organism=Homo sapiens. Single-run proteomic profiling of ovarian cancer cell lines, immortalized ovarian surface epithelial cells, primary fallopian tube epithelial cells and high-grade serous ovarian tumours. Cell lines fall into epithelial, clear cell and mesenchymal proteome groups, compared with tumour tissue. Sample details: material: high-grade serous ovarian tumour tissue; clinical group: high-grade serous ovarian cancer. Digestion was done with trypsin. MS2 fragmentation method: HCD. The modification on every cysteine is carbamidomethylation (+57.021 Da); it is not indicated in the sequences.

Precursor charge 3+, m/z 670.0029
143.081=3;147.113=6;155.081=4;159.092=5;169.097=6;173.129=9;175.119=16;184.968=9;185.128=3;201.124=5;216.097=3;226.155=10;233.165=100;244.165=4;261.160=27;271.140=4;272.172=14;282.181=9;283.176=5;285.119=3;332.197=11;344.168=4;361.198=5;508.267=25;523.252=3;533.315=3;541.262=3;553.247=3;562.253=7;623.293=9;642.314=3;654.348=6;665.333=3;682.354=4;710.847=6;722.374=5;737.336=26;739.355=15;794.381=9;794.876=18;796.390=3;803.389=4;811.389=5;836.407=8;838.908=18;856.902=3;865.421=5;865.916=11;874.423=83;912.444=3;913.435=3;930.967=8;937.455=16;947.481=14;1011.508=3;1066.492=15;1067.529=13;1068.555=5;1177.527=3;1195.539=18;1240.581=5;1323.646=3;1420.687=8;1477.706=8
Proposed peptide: FIAAQGPKEETVNDFWR [75%] or FIAAQGPKQ[+0.9840]ETVNDFWR [10%]
Neutral mass: 2006.987 Da
Peak assignments for the leading candidate: 233.165 (a2+), 874.423 (y15++), 261.160 (b2+), 737.336 (y5+), 508.267 (y3+), 794.876 (y13-NH3++), 838.908 (y14++), 1195.539 (y9+), 937.455 (y7+), 175.119 (y1+), 739.355 (y12++), 1066.492 (y8+), 332.197 (b3+), 865.916 (y15-NH3++), 226.155 (int(PK)), 794.381 (y13-H2O++), 173.129 (int(TV-CO)), 623.293 (y4+), 836.407 (y6+), 930.967 (y16++), 1477.706 (y12+), 1420.687 (y11+), 710.847 (y11++), 865.421 (y15-H2O++), 283.176 (int(GPK)), 201.124 (int(TV)), 159.092 (imm W), 361.198 (y2+), 271.140 (int(AAQ)), 344.168 (y2-NH3+), 803.389 (y13++), 155.081 (int(GP)), 185.128 (int(IA)), 1177.527 (y9-H2O+), 143.081 (int(AA))